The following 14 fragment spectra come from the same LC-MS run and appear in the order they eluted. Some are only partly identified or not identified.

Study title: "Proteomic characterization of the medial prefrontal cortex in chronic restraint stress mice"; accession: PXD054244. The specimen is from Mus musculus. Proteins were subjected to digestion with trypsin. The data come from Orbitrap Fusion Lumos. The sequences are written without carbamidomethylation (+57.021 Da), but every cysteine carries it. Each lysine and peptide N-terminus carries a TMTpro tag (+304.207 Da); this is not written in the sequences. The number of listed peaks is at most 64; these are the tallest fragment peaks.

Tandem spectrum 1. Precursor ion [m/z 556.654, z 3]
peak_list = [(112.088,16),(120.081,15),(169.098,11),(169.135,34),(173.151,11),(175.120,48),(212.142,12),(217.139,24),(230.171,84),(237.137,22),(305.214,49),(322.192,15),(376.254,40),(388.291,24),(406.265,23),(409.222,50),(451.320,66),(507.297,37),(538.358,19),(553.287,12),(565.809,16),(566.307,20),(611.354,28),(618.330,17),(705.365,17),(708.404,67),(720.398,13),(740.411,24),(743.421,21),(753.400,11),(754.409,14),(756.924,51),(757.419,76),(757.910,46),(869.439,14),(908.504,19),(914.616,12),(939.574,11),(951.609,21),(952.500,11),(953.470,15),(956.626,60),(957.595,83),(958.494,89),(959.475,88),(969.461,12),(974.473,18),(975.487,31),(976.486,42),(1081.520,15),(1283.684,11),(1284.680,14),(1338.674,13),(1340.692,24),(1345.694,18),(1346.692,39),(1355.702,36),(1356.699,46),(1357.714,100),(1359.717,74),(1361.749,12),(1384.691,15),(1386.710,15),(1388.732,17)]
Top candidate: AMPRPASDSK
Probability correct: 0.90
Other possibilities: nothing close
Calculated monoisotopic mass: 1666.9322 Da | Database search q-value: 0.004 | Protein match: Protein piccolo (Pclo, Q9QYX7) | Observed mass: 1666.940 Da
Ions assigned: 451.320 y1+, 305.214 intact tag, 376.254 b1+, 507.297 b2+, 740.411 y4+, 743.421 b4-NH3+, 566.307 b8++ iso1, 538.358 y2+, 908.504 y6+, 112.088 immonium R-NH3, 565.809 b8++

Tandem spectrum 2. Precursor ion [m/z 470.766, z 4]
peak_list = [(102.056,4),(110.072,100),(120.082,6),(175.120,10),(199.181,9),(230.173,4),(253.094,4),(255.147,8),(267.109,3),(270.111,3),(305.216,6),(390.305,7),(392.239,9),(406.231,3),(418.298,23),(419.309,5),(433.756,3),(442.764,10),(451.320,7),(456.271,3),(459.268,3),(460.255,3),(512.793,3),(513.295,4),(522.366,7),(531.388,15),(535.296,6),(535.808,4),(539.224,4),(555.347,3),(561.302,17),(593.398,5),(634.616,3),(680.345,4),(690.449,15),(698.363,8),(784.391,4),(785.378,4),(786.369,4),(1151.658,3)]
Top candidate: LIHDTANIHTSTPR
Probability correct: 0.99
Other possibilities: nothing close
Calculated monoisotopic mass: 1879.0236 Da | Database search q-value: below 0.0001 | Protein match: WD repeat-containing protein 47 (Wdr47, Q8CGF6) | Observed mass: 1879.035 Da
Ions assigned: 110.072 immonium H, 418.298 b1+, 561.302 y5+, 531.388 b2+, 175.120 y1+, 442.764 b5++, 392.239 b4++, 255.147 y2-NH3+, 698.363 y6+, 390.305 a1+, 305.216 intact tag, 253.094 HD internal, 680.345 y6-H2O+, 433.756 b5-H2O++, 406.231 y7++, 460.255 y4+

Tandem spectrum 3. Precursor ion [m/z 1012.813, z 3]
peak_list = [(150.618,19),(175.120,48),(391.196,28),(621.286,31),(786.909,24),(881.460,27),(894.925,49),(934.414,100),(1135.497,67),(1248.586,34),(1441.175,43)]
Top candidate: RGPNYTSGYGTNSELSNPSETESER
Probability correct: 0.90
Other possibilities: nothing close
Calculated monoisotopic mass: 3035.4029 Da | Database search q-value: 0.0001 | Protein match: RNA-binding protein FXR1 (Fxr1, Q61584) | Observed mass: 3035.417 Da
Ions assigned: 934.414 y8+, 1135.497 y10+, 894.925 b14++, 175.120 y1+, 1248.586 y11+, 621.286 y5+, 391.196 y3+

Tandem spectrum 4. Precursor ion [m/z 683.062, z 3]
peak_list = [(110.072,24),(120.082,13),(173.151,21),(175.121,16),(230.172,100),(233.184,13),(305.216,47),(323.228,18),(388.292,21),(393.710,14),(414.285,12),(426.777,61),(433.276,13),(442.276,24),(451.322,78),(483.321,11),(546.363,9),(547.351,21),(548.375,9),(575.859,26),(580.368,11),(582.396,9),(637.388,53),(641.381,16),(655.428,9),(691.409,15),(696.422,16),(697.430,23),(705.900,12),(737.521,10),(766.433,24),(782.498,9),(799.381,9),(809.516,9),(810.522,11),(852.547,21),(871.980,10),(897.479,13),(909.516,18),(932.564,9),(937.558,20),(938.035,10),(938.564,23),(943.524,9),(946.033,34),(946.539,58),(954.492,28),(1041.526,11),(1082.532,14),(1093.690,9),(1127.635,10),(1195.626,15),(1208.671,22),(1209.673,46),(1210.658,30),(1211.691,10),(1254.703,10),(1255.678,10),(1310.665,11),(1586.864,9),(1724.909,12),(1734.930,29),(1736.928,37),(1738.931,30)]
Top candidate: KDLQGMEGEK
Probability correct: 0.99
Other possibilities: nothing close
Calculated monoisotopic mass: 2046.1601 Da | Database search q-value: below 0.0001 | Protein match: Microtubule-associated protein 2 (Map2, P20357) | Observed mass: 2046.164 Da
Ions assigned: 451.322 y1+, 426.777 b2++, 637.388 y3+, 305.216 intact tag, 954.492 y6+, 575.859 b5++, 766.433 y4+, 547.351 b4++, 852.547 b2+, 641.381 b6++, 1195.626 y8+, 897.479 y5+, 705.900 b7++, 580.368 y2+, 1310.665 y9+, 483.321 b3++, 737.521 b1+, 1093.690 b4+

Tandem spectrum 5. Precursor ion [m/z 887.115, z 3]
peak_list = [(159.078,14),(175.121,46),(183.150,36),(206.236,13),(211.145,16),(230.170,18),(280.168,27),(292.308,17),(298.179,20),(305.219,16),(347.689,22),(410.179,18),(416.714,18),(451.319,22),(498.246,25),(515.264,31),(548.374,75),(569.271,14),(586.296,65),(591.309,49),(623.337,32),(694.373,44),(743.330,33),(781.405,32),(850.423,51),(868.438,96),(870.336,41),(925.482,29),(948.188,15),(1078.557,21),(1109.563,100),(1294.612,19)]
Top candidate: SSSGASSPLSAEGQPSPLEAPNER
Probability correct: 0.90
Other possibilities: nothing close
Calculated monoisotopic mass: 2658.3058 Da | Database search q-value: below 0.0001 | Protein match: Kinesin-like protein KIF1A (Kif1a, P33173) | Observed mass: 2658.323 Da
Ions assigned: 1109.563 y10+, 868.438 b7+, 586.296 y5+, 850.423 b7-H2O+, 175.121 y1+, 694.373 b5+, 183.150 PL-CO internal, 781.405 b6+, 623.337 b4+, 515.264 y4+, 925.482 y8+, 280.168 SPL-H2O internal, 498.246 y9-NH3++, 1078.557 b9+, 298.179 SPL internal, 305.219 intact tag, 211.145 PL internal, 159.078 AS internal, 569.271 y5-NH3+

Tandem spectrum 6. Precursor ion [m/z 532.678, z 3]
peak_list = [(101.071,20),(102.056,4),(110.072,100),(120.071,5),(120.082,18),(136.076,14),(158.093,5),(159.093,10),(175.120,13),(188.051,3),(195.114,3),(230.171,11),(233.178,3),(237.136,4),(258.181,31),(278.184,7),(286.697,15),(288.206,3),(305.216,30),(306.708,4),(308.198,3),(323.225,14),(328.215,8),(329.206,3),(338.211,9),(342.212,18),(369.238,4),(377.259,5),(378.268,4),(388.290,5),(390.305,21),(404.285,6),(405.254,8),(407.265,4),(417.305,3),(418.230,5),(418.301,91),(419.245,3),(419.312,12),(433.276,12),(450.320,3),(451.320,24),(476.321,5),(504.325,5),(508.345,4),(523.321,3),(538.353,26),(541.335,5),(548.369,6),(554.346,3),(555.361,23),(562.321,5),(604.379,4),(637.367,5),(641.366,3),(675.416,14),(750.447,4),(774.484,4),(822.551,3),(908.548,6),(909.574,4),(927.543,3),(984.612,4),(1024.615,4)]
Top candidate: IPPPLVHSK
Probability correct: 0.99
Other possibilities: nothing close
Calculated monoisotopic mass: 1595.0056 Da | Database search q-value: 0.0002 | Protein match: Creatine kinase U-type, mitochondrial (Ckmt1, P30275) | Observed mass: 1595.012 Da
Ions assigned: 110.072 immonium H, 418.301 b1+, 305.216 intact tag, 538.353 y2+, 451.320 y1+, 390.305 a1+, 675.416 y3+, 338.211 y3++, 405.254 PPPL internal, 541.335 y7++, 237.136 VH internal, 407.265 PPLV internal, 984.612 y6+, 774.484 y4+, 195.114 PP internal, 329.206 y3-H2O++, 308.198 PPL internal, 822.551 b5+

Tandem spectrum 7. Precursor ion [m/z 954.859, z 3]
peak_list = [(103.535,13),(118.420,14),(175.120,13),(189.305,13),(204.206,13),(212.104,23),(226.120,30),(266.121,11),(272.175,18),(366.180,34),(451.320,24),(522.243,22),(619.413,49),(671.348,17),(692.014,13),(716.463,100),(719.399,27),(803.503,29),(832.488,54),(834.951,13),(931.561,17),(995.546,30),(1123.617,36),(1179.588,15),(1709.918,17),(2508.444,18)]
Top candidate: TQQGLYQAPGPNPQFQSPPAK
Probability correct: 0.99
Other possibilities: nothing close
Calculated monoisotopic mass: 2861.5321 Da | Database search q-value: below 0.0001 | Protein match: Breast cancer anti-estrogen resistance protein 1 (Bcar1, Q61140) | Observed mass: 2861.555 Da
Ions assigned: 716.463 y4+, 832.488 b5+, 619.413 y3+, 1123.617 b7+, 366.180 PGPN internal, 995.546 b6+, 226.120 PQ internal, 803.503 y5+, 719.399 b4+, 451.320 y1+, 212.104 PN internal, 931.561 y6+, 834.951 y13++

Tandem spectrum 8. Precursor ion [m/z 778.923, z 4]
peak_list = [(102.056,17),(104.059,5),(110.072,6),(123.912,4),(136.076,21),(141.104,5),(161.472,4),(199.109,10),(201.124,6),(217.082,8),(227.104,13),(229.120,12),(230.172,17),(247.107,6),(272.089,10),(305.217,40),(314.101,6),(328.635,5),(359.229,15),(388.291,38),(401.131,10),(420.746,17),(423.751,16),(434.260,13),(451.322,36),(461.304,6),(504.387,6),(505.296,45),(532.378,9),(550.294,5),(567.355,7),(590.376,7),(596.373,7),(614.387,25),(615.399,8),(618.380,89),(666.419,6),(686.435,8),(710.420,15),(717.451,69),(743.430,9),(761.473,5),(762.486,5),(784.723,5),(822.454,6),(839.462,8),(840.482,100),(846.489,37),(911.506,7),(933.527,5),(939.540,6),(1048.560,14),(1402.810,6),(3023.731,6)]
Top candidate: EAIVESDSEAENYKVPEYK
Probability correct: 0.99
Other possibilities: nothing close
Calculated monoisotopic mass: 3111.6434 Da | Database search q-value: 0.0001 | Protein match: Intermembrane lipid transfer protein VPS13A (Vps13a, Q5H8C4) | Observed mass: 3111.663 Da
Ions assigned: 840.482 y4+, 618.380 b3+, 717.451 b4+, 505.296 b2+, 305.217 intact tag, 846.489 b5+, 451.322 y1+, 614.387 y2+, 136.076 immonium Y, 102.056 immonium E, 420.746 y4++, 710.420 NYK internal, 1048.560 b7+, 434.260 b1+, 227.104 PE internal, 229.120 VE internal, 199.109 PE-CO internal, 532.378 KV internal, 743.430 y3+, 217.082 ES internal, 686.435 y6++, 839.462 ENYK internal, 596.373 y2-H2O+, 504.387 KV-CO internal, 201.124 VE-CO internal, 933.527 b6+

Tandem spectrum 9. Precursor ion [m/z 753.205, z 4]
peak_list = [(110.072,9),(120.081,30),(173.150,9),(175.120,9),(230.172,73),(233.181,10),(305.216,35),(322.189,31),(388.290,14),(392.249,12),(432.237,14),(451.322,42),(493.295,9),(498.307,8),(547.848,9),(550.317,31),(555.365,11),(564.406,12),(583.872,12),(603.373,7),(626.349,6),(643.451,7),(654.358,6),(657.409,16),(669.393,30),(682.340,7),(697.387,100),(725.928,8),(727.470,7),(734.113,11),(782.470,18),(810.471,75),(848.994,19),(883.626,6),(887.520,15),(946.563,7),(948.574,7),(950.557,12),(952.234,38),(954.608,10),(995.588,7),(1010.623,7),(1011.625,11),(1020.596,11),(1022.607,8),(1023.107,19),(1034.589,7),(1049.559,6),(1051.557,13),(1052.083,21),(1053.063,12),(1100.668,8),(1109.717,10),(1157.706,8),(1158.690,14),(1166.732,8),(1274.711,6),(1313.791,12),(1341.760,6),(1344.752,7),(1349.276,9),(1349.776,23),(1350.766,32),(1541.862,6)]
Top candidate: STGFIPIKEDFGPEKK
Probability correct: 0.99
Other possibilities: nothing close
Calculated monoisotopic mass: 3008.7693 Da | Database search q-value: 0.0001 | Protein match: Microtubule-associated protein 1B (Map1b, P14873) | Observed mass: 3008.791 Da
Ions assigned: 697.387 b4+, 810.471 b5+, 451.322 y1+, 305.216 intact tag, 550.317 b3+, 669.393 a4+, 120.081 immonium F, 848.994 b10++, 782.470 b9-H2O++, 657.409 y6++, 887.520 PIKED internal, 583.872 y5++, 392.249 b1+, 1020.596 b7+, 734.113 y11+++, 555.365 y4++, 1109.717 y4+, 493.295 b2+, 1100.668 y11++, 1166.732 y5+, 995.588 y9++, 643.451 PIK internal, 1034.589 PIKEDF internal, 883.626 y2+

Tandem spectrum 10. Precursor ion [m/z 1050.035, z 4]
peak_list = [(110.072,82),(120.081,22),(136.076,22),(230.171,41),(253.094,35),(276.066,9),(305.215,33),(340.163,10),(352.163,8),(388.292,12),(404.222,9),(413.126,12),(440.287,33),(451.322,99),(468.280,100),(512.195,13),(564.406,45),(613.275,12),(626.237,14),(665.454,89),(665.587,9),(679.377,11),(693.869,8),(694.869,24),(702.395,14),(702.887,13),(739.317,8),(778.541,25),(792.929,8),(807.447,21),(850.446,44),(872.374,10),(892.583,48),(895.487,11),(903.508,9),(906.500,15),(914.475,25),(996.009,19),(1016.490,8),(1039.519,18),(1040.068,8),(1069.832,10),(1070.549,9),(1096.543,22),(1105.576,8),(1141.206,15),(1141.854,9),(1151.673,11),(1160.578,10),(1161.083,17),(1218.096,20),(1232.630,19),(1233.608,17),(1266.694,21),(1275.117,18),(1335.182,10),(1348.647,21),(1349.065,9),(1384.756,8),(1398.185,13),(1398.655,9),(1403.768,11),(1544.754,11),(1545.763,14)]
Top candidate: YPNQVYYRPVDQYSNQNNFVHDCVNITIK
Probability correct: 0.99
Other possibilities: nothing close
Calculated monoisotopic mass: 4196.1035 Da | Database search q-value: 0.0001 | Observed mass: 4196.111 Da
Ions assigned: 468.280 b1+, 451.322 y1+, 665.454 y3+, 110.072 immonium H, 892.583 y5+, 564.406 y2+, 850.446 b11++, 253.094 HD internal, 305.215 intact tag, 440.287 a1+, 914.475 b12++, 778.541 y4+, 694.869 b8++, 136.076 immonium Y, 120.081 immonium F, 1096.543 b15++, 1266.694 y8+, 1232.630 b7+, 996.009 b13++, 1039.519 b14++, 1161.083 b16++ iso1, 906.500 b5+, 702.395 y9++, 512.195 VHDC internal, 413.126 HDC internal, 1151.673 y7+, 679.377 b3+, 1403.768 y9+, 340.163 PNQ internal, 1160.578 b16++, 276.066 DC internal, 352.163 VHD internal, 693.869 y9-NH3++, 792.929 b10++

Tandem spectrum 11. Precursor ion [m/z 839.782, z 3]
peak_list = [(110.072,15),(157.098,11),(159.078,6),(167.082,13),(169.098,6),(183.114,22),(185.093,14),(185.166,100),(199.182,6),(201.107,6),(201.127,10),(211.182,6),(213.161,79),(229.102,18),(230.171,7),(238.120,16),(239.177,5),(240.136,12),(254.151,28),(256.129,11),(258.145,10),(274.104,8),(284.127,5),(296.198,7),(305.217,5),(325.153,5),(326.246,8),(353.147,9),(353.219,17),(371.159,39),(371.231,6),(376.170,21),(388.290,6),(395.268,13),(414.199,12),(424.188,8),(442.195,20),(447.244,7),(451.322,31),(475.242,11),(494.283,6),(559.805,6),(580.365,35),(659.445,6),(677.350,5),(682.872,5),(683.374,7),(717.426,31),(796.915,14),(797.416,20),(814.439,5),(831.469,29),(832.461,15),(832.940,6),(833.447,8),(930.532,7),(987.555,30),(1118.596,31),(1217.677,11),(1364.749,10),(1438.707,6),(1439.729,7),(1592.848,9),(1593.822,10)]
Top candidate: FM[+15.9949]DRLLSLMVCNHEK
Probability correct: 0.45
Other possibilities: FMDRLLSLM[+15.9949]VCNHEK (confidence 0.45)
The fragments leave the site open.
Protein match: Neurofibromin (Nf1, Q04690) | Observed mass: 2516.324 Da
Ions assigned (top candidate): 580.365 y2+, 717.426 y3+, 451.322 y1+, 831.469 y4+, 110.072 immonium H, 305.217 intact tag, 814.439 y4-NH3+

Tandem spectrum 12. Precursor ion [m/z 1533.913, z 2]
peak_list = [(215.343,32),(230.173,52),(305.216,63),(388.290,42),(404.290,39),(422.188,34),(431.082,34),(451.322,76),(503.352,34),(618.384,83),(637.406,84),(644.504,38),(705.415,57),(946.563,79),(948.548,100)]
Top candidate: VVDSLQLTGTKPVATPVDWK
Probability correct: 0.90
Other possibilities: nothing close
Calculated monoisotopic mass: 3065.7947 Da | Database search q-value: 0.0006 | Protein match: Peroxiredoxin-6 (Prdx6, O08709) | Observed mass: 3065.811 Da
Ions assigned: 948.548 y5+, 637.406 y2+, 618.384 b3+, 946.563 b6+, 451.322 y1+, 305.216 intact tag, 705.415 b4+, 404.290 b1+, 503.352 b2+

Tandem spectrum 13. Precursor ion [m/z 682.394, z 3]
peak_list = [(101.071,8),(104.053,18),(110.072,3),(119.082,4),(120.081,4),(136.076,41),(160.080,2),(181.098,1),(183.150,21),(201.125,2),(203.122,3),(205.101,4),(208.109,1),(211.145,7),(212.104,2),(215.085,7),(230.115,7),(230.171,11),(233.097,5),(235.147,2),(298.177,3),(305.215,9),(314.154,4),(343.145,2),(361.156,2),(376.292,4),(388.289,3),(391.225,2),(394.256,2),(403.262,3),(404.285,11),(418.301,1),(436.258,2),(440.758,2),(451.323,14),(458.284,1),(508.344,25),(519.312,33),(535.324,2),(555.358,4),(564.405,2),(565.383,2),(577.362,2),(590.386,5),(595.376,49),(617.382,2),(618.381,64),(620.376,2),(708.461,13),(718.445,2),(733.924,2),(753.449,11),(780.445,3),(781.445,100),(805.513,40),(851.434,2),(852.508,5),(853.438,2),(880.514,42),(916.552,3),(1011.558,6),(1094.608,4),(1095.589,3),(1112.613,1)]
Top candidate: VDVYVMTQPLSGK
Probability correct: 0.99
Other possibilities: nothing close
Calculated monoisotopic mass: 2044.1524 Da | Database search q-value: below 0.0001 | Protein match: Membrane-associated phosphatidylinositol transfer protein 1 (Pitpnm1, O35954) | Observed mass: 2044.160 Da
Ions assigned: 781.445 b4+, 618.381 b3+, 595.376 y3+, 880.514 b5+, 136.076 immonium Y, 805.513 y5+, 519.312 b2+, 508.344 y2+, 183.150 PL-CO internal, 104.053 immonium M, 451.323 y1+, 708.461 y4+, 753.449 a4+, 404.285 b1+, 305.215 intact tag, 101.071 immonium Q, 211.145 PL internal, 215.085 MT-H2O internal, 230.115 TQ internal, 1011.558 b6+, 233.097 MT internal, 590.386 a3+, 205.101 MT-CO internal, 376.292 a1+, 403.262 y5++, 298.177 PLS internal, 916.552 y6-NH3+, 577.362 y3-H2O+, 343.145 MTQ-H2O internal, 201.125 LS internal, 212.104 TQ-H2O internal, 361.156 MTQ internal, 394.256 y5-H2O++, 458.284 y6-H2O++, 1112.613 b7+

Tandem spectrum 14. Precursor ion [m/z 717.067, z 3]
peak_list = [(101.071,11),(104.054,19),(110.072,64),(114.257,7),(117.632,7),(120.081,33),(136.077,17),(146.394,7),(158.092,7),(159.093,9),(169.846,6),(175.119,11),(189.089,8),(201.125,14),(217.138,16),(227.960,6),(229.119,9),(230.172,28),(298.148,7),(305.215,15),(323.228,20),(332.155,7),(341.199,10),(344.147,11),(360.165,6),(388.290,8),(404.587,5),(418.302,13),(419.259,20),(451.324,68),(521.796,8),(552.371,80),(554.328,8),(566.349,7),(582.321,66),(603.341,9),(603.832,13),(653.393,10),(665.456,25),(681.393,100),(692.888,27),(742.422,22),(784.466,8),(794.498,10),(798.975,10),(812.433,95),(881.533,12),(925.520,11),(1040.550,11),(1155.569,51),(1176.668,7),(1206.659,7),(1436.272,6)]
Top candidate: NYVMIDDISELTK
Probability correct: 0.99
Other possibilities: nothing close
Calculated monoisotopic mass: 2148.1634 Da | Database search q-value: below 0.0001 | Protein match: Protein bassoon (Bsn, O88737) | Observed mass: 2148.179 Da
Ions assigned: 681.393 b3+, 812.433 b4+, 552.371 y2+, 451.324 y1+, 582.321 b2+, 1155.569 b7+, 665.456 y3+, 419.259 b1+, 104.054 immonium M, 136.077 immonium Y, 305.215 intact tag, 201.125 IS internal, 603.832 y8-H2O++, 881.533 y5+, 344.147 IDD internal, 1040.550 b6+, 925.520 b5+, 653.393 a3+, 794.498 y4+, 229.119 ID internal, 554.328 a2+, 1206.659 y8-H2O+